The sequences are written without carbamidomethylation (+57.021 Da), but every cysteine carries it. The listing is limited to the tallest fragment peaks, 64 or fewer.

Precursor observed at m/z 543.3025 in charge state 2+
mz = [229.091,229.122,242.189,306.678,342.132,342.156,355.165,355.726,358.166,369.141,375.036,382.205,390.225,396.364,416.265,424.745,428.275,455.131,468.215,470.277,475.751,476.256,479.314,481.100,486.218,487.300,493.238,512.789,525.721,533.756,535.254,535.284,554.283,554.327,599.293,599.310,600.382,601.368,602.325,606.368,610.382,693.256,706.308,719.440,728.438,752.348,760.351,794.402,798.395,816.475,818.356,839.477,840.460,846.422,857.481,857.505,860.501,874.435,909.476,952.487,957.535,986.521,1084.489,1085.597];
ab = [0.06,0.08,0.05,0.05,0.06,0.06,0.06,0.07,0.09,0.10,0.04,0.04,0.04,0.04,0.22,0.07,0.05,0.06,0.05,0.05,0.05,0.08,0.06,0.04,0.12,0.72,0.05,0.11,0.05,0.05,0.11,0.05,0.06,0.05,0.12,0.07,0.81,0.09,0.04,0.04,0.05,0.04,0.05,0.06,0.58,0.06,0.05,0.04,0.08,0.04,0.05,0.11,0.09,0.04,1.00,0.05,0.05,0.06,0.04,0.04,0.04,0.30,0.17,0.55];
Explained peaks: y3 +QLR = 416.265 | y4 +A = 487.300 | y5 +L = 600.382 | y6 +Q = 728.438 | y7 +E = 857.481 | y8 +E = 986.521 | b2 +VE = 229.122 | b3 +E = 358.166 | b4 +Q = 486.218 | b5 +L = 599.310 | b7 +AQ = 798.395 | y4-NH3 = 470.277 | y7-H2O = 839.477 | y7-NH3 = 840.460 | b4-H2O = 468.215 | precursor = 1085.597
Best candidate: VEEQLAQLR
How sure: confident, 99%
Precursor error: +2.6 ppm | Precursor neutral mass: 1084.590 Da | Peptide ends: one end was not made by the enzyme

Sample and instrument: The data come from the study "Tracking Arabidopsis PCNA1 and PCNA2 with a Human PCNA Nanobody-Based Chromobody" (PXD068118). The sample is from Arabidopsis thaliana. Recorded for this sample: material: flower buds; treatment: pull-down with RFP-Trap; extract: formaldehyde cross-linked RFP-Trap immunoprecipitate. Digested with trypsin. These spectra were measured on timsTOF Pro 2.